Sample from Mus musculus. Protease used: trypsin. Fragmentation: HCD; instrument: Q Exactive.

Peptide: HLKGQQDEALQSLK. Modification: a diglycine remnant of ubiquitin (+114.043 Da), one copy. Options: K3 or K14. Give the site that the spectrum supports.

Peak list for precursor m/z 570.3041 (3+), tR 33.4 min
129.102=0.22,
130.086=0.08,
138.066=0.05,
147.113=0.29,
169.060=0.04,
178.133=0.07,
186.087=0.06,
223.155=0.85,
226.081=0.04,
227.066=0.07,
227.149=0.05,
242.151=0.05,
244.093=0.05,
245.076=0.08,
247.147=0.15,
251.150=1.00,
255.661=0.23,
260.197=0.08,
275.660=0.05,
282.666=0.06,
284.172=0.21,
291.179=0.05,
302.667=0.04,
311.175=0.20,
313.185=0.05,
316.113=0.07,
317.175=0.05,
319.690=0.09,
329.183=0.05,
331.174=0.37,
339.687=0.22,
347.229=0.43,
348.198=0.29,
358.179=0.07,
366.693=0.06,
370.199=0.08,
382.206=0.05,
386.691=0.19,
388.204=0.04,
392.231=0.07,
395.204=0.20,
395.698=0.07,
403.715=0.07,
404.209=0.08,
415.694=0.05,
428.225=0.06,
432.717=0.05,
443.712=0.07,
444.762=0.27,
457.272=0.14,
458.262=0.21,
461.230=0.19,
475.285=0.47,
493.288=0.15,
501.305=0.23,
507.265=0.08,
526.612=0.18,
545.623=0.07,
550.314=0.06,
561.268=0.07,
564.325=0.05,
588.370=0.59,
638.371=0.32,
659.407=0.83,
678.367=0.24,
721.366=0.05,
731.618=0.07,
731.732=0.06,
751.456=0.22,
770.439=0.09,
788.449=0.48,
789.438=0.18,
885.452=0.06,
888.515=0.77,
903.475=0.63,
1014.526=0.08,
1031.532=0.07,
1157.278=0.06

HLK(gg)GQQDEALQSLK, modified at K3. The modification must be on K3, not on K14, to fit y5 at 588.370, y6 at 659.407 and y8 at 903.475.

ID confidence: high, 99%
Fragment assignments:
129.102 y1-H2O
130.086 y1-NH3
147.113 y1
186.087 internal GQ
223.155 a2
227.066 internal DE-H2O
242.151 internal LQ
244.093 internal QD
245.076 internal DE
247.147 b3^2+
251.150 b2
260.197 y2
275.660 b4^2+
313.185 internal ALQ
316.113 internal DEA
329.183 internal LQS
331.174 b5-NH3^2+
339.687 b5^2+
347.229 y3
395.204 b6-NH3^2+
403.715 b6^2+
428.225 internal K(gg)GQ
457.272 y4-H2O
458.262 y4-NH3
461.230 b7^2+
475.285 y4
493.288 b3
507.265 y9-H2O^2+
550.314 b4
561.268 b9^2+
588.370 y5
659.407 y6
678.367 b5
721.366 y12-NH3^2+
770.439 y7-H2O
788.449 y7
903.475 y8
1031.532 y9